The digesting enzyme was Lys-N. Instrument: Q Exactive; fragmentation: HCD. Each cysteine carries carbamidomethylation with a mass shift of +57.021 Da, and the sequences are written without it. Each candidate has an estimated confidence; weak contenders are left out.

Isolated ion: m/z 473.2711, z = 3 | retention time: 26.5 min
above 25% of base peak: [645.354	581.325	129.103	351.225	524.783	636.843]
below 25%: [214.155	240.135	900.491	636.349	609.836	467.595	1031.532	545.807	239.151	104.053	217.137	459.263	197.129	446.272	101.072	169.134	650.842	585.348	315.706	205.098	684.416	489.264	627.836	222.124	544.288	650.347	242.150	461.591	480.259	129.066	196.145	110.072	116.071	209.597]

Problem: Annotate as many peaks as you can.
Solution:
y11++: 645.354
y10++: 581.325
y6++: 351.225
y9++: 524.783
y11-NH3++: 636.843
internal-QI-CO: 214.155
b2-NH3: 240.135
y8-NH3: 900.491
y11-H2O++: 636.349
parent-NH3+++: 467.595
y9-NH3: 1031.532
b2-H2O: 239.151
Imm-M: 104.053
y8++: 459.263
y4: 446.272
Imm-Q: 101.072
y5-NH3: 585.348
y6-NH3: 684.416
internal-QI: 242.150

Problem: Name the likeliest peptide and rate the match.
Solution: KQIMSEVRSRIA [very high]

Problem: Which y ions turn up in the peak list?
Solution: y4, y6, y8, y9, y10 and y11.

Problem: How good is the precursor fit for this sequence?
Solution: m/z (calc) = 473.2696; error = +3.1 ppm.